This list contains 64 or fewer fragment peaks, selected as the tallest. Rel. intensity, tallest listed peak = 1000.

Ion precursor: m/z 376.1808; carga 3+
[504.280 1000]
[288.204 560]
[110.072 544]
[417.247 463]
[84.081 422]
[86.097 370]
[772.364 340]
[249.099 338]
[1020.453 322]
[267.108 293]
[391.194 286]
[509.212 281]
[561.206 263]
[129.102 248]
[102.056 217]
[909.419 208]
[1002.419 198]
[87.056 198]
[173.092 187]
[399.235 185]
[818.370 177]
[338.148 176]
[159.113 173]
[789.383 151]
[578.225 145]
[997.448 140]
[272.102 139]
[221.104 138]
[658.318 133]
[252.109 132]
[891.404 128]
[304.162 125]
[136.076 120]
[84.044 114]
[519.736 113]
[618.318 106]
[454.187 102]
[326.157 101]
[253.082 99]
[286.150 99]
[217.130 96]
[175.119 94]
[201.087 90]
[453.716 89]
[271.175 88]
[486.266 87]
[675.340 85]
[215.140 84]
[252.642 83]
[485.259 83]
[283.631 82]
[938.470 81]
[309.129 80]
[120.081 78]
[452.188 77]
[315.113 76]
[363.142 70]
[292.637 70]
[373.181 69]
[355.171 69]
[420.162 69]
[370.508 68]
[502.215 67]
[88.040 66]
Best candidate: AEHNGNSERI [very high, 99%]
Elemental formula: C44H71N17O18; Mass error: +3.8 ppm; Cleavages seen: 7 of 9; Protein: F-actin-uncapping protein LRRC16A (CARMIL1, Q5VZK9); Residues: 1114-1123
Identified fragments: {"288.204": "y2", "417.247": "y3", "504.280": "y4", "252.642": "y4++", "618.318": "y5", "675.340": "y6", "789.383": "y7", "201.087": "b2", "338.148": "b3", "452.188": "b4", "509.212": "b5", "420.162": "b8++", "271.175": "y2-NH3", "399.235": "y3-H2O", "486.266": "y4-H2O", "658.318": "y6-NH3", "772.364": "y7-NH3", "909.419": "y8-NH3", "519.736": "y9-NH3++", "173.092": "a2", "370.508": "prec-NH3+++", "249.099": "internal EH-H2O", "252.109": "internal HN", "267.108": "internal EH", "286.150": "internal ER", "309.129": "internal HNG", "355.171": "internal SER-H2O", "373.181": "internal SER", "84.044": "E-H2O immonium", "86.097": "L/I immonium", "87.056": "N immonium", "102.056": "E immonium", "110.072": "H immonium"}

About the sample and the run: Sample organism: Homo sapiens. The sample: extract: MHC class I immunoprecipitated peptides. Protease treatment was omitted before the peptides were measured. MS used: orbitrap.